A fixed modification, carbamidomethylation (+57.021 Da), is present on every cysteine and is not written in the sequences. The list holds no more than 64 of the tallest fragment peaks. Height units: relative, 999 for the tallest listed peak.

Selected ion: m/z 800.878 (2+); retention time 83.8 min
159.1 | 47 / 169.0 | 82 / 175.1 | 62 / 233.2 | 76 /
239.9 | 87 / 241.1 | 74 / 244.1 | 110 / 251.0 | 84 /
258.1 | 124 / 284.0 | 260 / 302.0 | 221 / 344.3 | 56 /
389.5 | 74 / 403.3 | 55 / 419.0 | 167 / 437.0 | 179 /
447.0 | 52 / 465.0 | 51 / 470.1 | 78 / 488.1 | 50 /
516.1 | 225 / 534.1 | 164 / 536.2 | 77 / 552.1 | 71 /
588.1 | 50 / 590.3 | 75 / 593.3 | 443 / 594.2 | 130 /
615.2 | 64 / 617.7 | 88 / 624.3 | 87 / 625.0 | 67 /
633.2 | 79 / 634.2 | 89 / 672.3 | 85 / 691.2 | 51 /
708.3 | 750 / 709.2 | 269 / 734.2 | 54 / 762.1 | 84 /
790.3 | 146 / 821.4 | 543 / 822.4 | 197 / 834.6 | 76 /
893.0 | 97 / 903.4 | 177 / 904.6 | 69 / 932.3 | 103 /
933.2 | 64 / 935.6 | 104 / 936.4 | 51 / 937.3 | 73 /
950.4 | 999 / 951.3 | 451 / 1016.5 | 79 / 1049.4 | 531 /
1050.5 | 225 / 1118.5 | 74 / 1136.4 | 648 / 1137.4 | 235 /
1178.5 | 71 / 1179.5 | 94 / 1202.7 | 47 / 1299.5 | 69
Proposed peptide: EGDYSVEIDGFTLR (99%)
Chemical formula: C70H105N17O26
Intensity explained: 71%
Bonds covered: 9 of 13
Organism: Filifactor alocis
Stretches of unproven order: E1-D3, F11-L13
Fragment annotation:
950.4,y8
708.3,y6
1136.4,y10
821.4,y7
1049.4,y9
951.3,y8 M+1
593.3,y5
709.2,y6 M+1
284.0,b3-H2O
1137.4,y10 M+1
1050.5,y9 M+1
302.0,b3
822.4,y7 M+1
437.0,a4
534.1,b5-H2O
594.2,y5 M+1
932.3,y8-H2O
762.1,b7-H2O
169.0,b2-H2O
633.2,b6-H2O
536.2,y4
1118.5,y10-H2O
552.1,b5
1299.5,y11
933.2,y8-H2O M+1
175.1,y1
447.0,b4-H2O
465.0,b4
691.2,y6-NH3
159.1,a2

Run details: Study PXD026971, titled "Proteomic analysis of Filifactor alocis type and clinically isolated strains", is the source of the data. The sample was sourced from Filifactor alocis. Plate-grown cells (FAA, anaerobic, 3 days) suspended in PBS, digested with PreOmics iST kit; nano-LC C18 (EASY-Spray) 110 min gradient, Orbitrap Fusion DDA, HCD ion trap MS/MS; pooled reference sample for Progenesis label-free quantification. Experimental condition: material: cells; medium: fastidious anaerobe agar; time: 3 days; extract: tryptic digest (PreOmics iST). Digestion enzyme: trypsin. Run on Orbitrap Fusion, fragmented with HCD. Low-resolution MS/MS; allow 0.5 m/z on fragment masses.